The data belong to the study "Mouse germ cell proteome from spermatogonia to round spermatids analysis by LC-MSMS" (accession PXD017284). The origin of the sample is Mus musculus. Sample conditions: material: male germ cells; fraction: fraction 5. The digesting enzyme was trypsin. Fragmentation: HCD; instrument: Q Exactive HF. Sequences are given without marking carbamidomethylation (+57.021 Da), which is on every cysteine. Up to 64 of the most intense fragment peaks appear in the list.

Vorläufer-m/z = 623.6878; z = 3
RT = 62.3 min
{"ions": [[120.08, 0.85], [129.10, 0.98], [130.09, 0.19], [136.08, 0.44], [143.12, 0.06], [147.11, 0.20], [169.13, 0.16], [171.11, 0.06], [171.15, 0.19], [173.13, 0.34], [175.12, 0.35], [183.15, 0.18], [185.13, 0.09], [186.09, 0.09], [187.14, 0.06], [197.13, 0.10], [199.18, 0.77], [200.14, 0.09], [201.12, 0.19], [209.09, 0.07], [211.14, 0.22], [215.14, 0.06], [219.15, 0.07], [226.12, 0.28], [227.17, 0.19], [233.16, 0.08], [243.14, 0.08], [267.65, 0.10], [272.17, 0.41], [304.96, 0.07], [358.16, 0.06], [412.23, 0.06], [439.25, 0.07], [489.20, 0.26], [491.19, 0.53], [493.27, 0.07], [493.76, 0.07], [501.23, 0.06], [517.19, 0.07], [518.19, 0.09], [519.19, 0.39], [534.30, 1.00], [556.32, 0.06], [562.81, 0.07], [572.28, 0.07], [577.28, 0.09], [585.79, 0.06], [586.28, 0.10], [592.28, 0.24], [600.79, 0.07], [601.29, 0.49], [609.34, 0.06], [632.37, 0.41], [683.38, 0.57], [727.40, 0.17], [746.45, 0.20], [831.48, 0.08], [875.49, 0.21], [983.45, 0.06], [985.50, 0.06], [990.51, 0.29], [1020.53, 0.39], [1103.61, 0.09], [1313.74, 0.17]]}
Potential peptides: {"KNANKPLLDEIVPVYR": "near certain, 99%"}
Chemical formula: C85H141N23O24
Mass error: -5.6 ppm
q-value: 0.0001
Protein: Golgi resident protein GCP60 (Acbd3, Q8BMP6)
Protein's organism: Mus musculus
Residues whose order the peaks leave open: K1-N2, A3-K5, P6-L7, I11-V12, P13-Y15
Peak annotations:
534.30,y4
136.08,Y immonium
175.12,y1
990.51,y8
226.12,b2-NH3
875.49,y7
746.45,y6
1313.74,y11
267.65,y4^2
1103.61,y9
243.14,b2
556.32,b5
358.16,internal LDE